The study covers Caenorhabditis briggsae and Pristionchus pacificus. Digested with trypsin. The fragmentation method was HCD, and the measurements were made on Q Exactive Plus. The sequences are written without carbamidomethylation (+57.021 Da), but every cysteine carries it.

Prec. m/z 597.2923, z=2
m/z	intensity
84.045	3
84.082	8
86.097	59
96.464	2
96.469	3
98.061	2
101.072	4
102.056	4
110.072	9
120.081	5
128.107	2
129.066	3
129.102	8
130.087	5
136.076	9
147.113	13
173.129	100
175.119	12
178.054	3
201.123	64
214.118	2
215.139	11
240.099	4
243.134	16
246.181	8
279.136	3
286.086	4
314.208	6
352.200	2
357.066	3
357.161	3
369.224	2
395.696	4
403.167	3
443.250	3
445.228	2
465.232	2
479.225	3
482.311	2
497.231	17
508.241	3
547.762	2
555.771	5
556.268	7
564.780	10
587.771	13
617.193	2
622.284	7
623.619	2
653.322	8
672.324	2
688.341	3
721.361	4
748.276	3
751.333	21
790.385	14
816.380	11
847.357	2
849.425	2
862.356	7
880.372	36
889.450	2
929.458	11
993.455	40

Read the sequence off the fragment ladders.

The uncharged mass of the precursor at m/z 597.2923 (2+) is 1192.570 Da.

Beginning at water plus a proton (19.018), read the y ions from the C-terminus:
y1 147.113: +128.095 = K
y2 246.181: +99.068 = V
y4 508.241: +262.060 = perhaps D + M(+15.99) (order unknown)
y5 622.284: +114.043 = N
y6 751.333: +129.049 = E
y7 880.372: +129.039 = E
y8 993.455: +113.083 = L/I
Between the last y ion and the whole peptide (MH+): 200.12 = perhaps L/I + S, or T + V (order unknown)

b series, N-terminal residue first, counted from a proton (1.007):
b2 201.123: +200.116 = perhaps L/I + S, or T + V (order unknown)
b3 314.208: +113.085 = L/I
b4 443.250: +129.042 = E

The steps fix (200.116 Da)LEEN(262.060 Da)VK, where a mass stands for residues that they leave open. L is written for L/I.

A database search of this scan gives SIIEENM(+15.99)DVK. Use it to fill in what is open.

Gap 200.116 -> SI (200.116)
Gap 262.060 -> M(+15.99)D (262.062)
Calculated mass 1192.565 Da; observed 1192.570 Da.

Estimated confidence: confident
Identified fragments: 173.129: a2 | 201.123: b2 | 86.097: imm L/I | 993.455: y8 | 880.372: y7 | 751.333: y6 | 497.231: y8++ | 243.134: internal IE | 147.113: y1 | 215.139: internal IE-CO | 929.458: y8-CH4SO | 246.181: y2 | 129.102: y1-H2O | 84.082: imm K-NH3 | 622.284: y5 | 862.356: y7-H2O | 314.208: b3 | 130.087: y1-NH3 | 102.056: imm E | 443.250: b4 | 84.045: imm E-H2O | 508.241: y4 | 465.232: y8-CH4SO++